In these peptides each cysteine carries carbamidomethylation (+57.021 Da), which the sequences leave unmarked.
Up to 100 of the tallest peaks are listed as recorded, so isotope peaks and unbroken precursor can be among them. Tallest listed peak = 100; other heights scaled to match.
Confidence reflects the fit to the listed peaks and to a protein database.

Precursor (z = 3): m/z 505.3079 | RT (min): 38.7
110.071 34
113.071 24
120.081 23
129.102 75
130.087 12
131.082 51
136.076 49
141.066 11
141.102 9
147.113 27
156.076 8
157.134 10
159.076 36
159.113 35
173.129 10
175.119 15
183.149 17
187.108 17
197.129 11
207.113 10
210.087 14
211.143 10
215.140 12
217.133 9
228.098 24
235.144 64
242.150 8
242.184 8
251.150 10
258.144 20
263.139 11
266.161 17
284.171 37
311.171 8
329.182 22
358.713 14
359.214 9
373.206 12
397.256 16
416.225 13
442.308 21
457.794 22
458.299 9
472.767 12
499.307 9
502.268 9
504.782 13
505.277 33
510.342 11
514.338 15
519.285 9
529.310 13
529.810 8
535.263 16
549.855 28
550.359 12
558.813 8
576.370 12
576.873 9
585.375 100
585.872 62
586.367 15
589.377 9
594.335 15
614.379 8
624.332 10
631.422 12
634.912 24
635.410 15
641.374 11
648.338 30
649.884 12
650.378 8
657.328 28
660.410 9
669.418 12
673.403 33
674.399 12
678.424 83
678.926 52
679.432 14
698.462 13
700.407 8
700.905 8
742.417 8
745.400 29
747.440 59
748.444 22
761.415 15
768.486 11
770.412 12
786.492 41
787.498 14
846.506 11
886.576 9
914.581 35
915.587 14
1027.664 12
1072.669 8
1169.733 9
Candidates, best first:
1. GTSVAAIKLYILHK, very high
Modified residues: none
Chemical formula: C71H120N18O18
Explained intensity: 57%
Residues the ladder does not order: G1-T2
Fragment assignments: 147.11 y1; 284.17 y2; 397.26 y3; 510.34 y4; 673.40 y5; 786.49 y6; 914.58 y7; 457.79 y7^2; 1027.66 y8; 514.34 y8^2; 549.86 y9^2; 1169.73 y10; 585.38 y10^2; 634.91 y11^2; 678.42 y12^2; 159.08 b2; 129.10 y1-H2O; 130.09 y1-NH3; 266.16 y2-H2O; 669.42 y12-H2O^2; 141.07 b2-H2O; 228.10 b3-H2O; 131.08 a2; 499.31 parent-H2O^3; 159.11 int SV-CO; 187.11 int SV; 242.15 int VAA; 242.18 int IK; 251.15 int LH; 258.14 int SVA; 329.18 int SVAA; 110.07 immonium H; 136.08 immonium Y; 458.30 y7^2+i; 550.36 y9^2+i; 585.87 y10^2+i; 635.41 y11^2+i; 678.93 y12^2+i; 679.43 y12^2+2i; 787.50 y6+i; 915.59 y7+i

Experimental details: Precursor fragmentation: HCD. No biological sample was used; the peptides were synthesised.